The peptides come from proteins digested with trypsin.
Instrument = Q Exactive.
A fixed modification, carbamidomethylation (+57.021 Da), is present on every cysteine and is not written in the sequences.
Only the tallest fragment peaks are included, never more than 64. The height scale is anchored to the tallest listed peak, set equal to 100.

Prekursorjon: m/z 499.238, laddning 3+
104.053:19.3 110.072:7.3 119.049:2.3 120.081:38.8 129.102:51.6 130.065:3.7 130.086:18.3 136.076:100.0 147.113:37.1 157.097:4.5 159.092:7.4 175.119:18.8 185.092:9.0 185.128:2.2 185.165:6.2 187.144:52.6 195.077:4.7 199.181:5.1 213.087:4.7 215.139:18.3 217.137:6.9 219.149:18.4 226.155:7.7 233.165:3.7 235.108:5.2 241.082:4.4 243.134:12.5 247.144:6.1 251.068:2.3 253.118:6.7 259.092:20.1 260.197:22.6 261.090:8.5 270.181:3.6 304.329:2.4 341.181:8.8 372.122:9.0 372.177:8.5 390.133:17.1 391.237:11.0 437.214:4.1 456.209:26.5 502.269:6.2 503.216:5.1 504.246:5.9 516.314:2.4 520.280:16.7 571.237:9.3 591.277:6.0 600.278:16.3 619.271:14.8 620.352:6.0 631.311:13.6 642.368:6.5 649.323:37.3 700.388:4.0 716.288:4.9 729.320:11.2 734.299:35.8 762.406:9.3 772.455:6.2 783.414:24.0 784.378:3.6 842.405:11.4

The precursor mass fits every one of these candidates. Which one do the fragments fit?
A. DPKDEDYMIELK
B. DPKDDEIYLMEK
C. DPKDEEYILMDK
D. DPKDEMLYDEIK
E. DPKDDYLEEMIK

DPKDDYLEEMIK, listed as E. b and y ions matched in the spectrum: 5 for A, 6 for B, 4 for C, 6 for D and 11 for E.

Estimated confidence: 99%
Peak annotations: 136.076 imm. Y; 129.102 y1-H2O+; 649.323 y5+; 147.113 y1+; 734.299 b6+; 456.209 b4+; 260.197 y2+; 259.092 EE internal; 104.053 imm. M; 215.139 LE-CO internal; 130.086 y1-NH3+; 390.133 EEM internal; 520.280 y4+; 619.271 PKDDY internal; 631.311 y5-H2O+; 243.134 LE internal; 391.237 y3+; 571.237 b5+; 762.406 y6+; 185.092 a2+; 372.122 EEM-H2O internal; 341.181 b3+; 261.090 EM internal; 372.177 LEE internal; 226.155 PK internal; 502.269 y4-H2O+; 503.216 LEEM internal; 716.288 b6-H2O+; 213.087 b2+; 195.077 b2-H2O+; 241.082 EE-H2O internal